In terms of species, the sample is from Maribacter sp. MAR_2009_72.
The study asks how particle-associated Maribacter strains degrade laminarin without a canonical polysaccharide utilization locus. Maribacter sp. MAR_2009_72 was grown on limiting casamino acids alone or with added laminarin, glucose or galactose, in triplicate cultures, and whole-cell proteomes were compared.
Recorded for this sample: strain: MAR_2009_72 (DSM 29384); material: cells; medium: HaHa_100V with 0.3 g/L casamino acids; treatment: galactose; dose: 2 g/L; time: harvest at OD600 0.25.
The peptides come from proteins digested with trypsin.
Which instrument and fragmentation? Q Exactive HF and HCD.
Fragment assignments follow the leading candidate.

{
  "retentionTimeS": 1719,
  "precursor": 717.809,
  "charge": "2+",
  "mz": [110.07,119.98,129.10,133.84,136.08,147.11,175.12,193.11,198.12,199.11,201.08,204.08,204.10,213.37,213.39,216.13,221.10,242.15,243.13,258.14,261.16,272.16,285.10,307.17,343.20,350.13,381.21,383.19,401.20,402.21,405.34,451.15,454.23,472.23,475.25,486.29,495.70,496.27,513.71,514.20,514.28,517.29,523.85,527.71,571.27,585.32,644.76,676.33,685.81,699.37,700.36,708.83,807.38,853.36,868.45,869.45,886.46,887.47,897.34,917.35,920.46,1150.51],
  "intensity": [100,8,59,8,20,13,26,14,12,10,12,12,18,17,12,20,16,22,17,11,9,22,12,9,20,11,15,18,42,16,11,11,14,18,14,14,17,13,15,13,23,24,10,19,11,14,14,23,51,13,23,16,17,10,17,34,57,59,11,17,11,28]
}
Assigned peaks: 110.07 = immonium H, 129.10 = y1-H2O, 147.11 = y1, 216.13 = y2-H2O, 221.10 = b2-CH4SO, 285.10 = b2, 381.21 = y3, 451.15 = b4-CH4SO, 527.71 = b9^2+, 644.76 = b11^2+, 685.81 = p-CH4SO^2+, 807.38 = y7, 917.35 = b8, 920.46 = y8, 1150.51 = y10
Best candidate: HM(+15.99)DDIMTGHFSK
Confidence: 0.99
Intensity explained: 32%
Bonds covered: 6 of 11
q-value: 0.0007